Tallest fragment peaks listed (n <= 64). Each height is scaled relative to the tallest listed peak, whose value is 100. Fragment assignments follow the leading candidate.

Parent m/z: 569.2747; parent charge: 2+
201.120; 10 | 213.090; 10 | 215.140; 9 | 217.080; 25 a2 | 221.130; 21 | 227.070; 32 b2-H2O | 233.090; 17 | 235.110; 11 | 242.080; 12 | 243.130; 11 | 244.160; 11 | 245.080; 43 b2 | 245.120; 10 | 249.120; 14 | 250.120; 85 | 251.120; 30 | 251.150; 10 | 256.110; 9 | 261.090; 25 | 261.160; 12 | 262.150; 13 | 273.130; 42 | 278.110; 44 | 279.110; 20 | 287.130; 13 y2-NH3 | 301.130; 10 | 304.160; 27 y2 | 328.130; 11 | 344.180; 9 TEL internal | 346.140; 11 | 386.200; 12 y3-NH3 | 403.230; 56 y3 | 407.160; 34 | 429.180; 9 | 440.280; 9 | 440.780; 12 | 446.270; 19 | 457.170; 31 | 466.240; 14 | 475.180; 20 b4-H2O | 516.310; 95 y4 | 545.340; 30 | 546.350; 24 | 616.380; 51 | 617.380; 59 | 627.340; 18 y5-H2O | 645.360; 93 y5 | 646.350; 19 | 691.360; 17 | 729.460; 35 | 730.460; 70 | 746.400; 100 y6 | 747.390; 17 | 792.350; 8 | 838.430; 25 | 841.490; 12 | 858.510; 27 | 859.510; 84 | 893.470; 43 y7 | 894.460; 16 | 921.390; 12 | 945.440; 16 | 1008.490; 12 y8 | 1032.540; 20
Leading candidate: EDFTELVER - 0.99
Molecular formula: C49H76N12O19; Calculated mass: 1136.5350 Da; Share of listed intensity explained: 35%; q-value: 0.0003; Precursor neutral mass: 1136.535 Da; Residues the ladder does not order: E8-R9

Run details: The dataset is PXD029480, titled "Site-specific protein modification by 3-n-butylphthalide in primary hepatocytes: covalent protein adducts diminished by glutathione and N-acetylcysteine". The sample under study is from Rattus norvegicus. Enzymatic digestion was performed using trypsin. For these measurements the instrument was Q Exactive HF-X.